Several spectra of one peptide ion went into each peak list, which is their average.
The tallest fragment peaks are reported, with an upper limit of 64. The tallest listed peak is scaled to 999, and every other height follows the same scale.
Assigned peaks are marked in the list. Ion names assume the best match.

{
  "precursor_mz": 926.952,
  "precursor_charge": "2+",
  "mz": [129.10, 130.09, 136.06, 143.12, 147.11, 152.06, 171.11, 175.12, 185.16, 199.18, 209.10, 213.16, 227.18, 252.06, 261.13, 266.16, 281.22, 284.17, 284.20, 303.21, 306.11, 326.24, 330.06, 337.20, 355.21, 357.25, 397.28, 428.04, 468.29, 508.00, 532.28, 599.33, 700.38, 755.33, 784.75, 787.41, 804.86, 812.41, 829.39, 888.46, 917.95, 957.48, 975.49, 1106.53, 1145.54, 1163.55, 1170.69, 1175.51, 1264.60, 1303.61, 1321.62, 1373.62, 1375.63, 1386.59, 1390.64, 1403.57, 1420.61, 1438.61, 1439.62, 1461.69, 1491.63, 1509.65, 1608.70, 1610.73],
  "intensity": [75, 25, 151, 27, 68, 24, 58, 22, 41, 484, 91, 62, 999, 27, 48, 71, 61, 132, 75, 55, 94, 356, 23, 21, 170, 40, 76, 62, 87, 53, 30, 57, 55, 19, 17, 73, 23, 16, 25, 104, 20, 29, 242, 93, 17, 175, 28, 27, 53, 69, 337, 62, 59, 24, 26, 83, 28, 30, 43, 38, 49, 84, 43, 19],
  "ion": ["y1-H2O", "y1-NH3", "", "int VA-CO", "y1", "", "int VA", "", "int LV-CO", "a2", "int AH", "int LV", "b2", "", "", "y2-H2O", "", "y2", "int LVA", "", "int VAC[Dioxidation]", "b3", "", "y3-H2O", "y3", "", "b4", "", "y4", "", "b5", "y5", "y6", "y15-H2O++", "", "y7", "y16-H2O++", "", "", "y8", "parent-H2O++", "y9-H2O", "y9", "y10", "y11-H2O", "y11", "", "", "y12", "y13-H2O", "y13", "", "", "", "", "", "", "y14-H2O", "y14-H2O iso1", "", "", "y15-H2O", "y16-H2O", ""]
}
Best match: ILVAC[Dioxidation]GTGMSTSTMIAHK
Chance of being right: 99%
Theoretical neutral mass: 1851.8893 Da | Bond coverage: 16 of 17 | From protein: Putative phosphotransferase enzyme IIB component SgcB (sgcB, P58035) | Location: 4-21 | Protein's organism: Escherichia coli | Residues whose order the peaks leave open: none

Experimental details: The sample derives from Escherichia coli. Precursor fragmentation: HCD.